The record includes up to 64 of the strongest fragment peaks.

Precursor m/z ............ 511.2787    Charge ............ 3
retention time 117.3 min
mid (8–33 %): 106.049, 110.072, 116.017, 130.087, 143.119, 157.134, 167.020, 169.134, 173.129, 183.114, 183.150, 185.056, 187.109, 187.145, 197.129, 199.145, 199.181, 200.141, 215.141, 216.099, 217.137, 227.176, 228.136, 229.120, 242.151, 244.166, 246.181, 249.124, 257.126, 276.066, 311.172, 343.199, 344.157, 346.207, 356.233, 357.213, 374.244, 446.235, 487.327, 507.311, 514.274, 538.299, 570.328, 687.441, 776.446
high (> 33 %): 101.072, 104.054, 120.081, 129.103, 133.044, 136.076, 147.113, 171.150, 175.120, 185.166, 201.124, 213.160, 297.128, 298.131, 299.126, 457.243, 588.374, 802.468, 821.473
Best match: LSQQLC[+57.0215]DVTLQVK 99%
Cleavages seen: 10 of 12
Protein: Kelch-like ECH-associated protein 1 (KEAP1, Q14145)
Organism: Homo sapiens
Measured neutral mass: 1530.814 Da
Order not fixed by the main ion series: L1-S2
Matched peaks: imm. Q 101.072, y1-H2O 129.103, y1-NH3 130.087, imm. C(cam) 133.044, y1 147.113, a2 173.129, b2-H2O 183.114, b2 201.124, y4(2+) 244.166, y2 246.181, b3-H2O 311.172, internal-TLQ 343.199, internal-SQQ 344.157, y3-H2O 356.233, y3-NH3 357.213, y3 374.244, b4 457.243, y4 487.327, y9(2+) 538.299, b5 570.328, y5 588.374, y6 687.441, y7 802.468

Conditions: Material from Homo sapiens was analysed. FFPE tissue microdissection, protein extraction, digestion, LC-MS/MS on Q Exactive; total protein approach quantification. Conditions of this sample: material: colorectal tissue, microdissected cells (FFPE); clinical group: cancer. The protease used was trypsin. How were the ions fragmented? By HCD.